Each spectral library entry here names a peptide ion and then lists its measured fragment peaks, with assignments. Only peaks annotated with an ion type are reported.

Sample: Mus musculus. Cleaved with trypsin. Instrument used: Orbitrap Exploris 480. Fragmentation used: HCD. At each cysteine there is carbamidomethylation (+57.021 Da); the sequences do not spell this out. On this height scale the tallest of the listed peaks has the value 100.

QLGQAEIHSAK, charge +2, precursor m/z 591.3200
110.071: 100 "imm. H"
129.102: 66 "y1-H2O"
130.086: 20 "y1-NH3"
147.113: 35 "y1"
214.155: 35 "a2"
299.171: 16 "b3"
305.182: 20 "y3"
442.241: 26 "y4"
555.328: 15 "y5"
582.307: 24 "parent-H2O^2+"
582.799: 15 "parent-NH3^2+"
684.368: 18 "y6"
755.404: 29 "y7"
940.484: 45 "y9"
Confidence in the match: 90%

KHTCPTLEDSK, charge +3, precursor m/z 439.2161
110.071: 89 "imm. H"
129.102: 100 "y1-H2O"
130.086: 21 "y1-NH3"
133.043: 8 "imm. C(cam)"
147.113: 36 "y1"
234.144: 19 "y2"
266.159: 5 "b2"
349.171: 9 "y3"
478.214: 9 "y4"
484.238: 5 "b8^2+"
527.244: 8 "b4"
591.288: 13 "y5"
692.336: 8 "y6"
Confidence in the match: 99%

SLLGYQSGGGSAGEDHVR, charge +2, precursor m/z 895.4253
110.071: 4 "imm. H"
136.075: 20 "imm. Y"
173.128: 30 "a2"
175.119: 22 "y1"
193.097: 7 "internal GY-CO"
201.123: 36 "b2"
221.091: 5 "internal GY"
274.188: 6 "y2"
292.129: 8 "internal YQ"
314.208: 8 "b3"
334.178: 4 "internal LGY"
349.149: 6 "internal GYQ"
353.218: 7 "b4-H2O"
371.229: 16 "b4"
411.246: 40 "y3"
462.233: 5 "internal LGYQ"
506.297: 11 "a5"
516.283: 4 "b5-H2O"
526.273: 12 "y4"
534.291: 6 "b5"
619.778: 8 "y13-H2O^2+"
620.271: 14 "y13-NH3^2+"
628.779: 4 "y13^2+"
710.315: 5 "y14^2+"
712.336: 18 "y6"
730.311: 4 "y15-NH3^2+"
738.824: 9 "y15^2+"
783.376: 11 "y7"
795.370: 11 "y16^2+"
870.399: 10 "y8"
927.427: 14 "y9"
984.448: 22 "y10"
1041.469: 61 "y11"
1110.491: 8 "y12-H2O"
1128.501: 100 "y12"
1238.549: 8 "y13-H2O"
1239.536: 20 "y13-NH3"
1256.561: 43 "y13"
1419.621: 11 "y14"
1459.605: 4 "y15-NH3"
1476.646: 28 "y15"
Confidence in the match: 99%

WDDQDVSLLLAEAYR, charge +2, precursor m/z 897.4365
136.076: 35 "imm. Y"
159.091: 74 "imm. W"
175.119: 68 "y1"
359.118: 19 "internal DDQ"
409.218: 22 "y3"
538.260: 24 "y4"
609.299: 34 "y5"
643.195: 21 "b5-NH3"
722.387: 36 "y6"
835.468: 46 "y7"
1035.582: 100 "y9"
1134.645: 41 "y10"
1249.676: 30 "y11"
Confidence in the match: 99%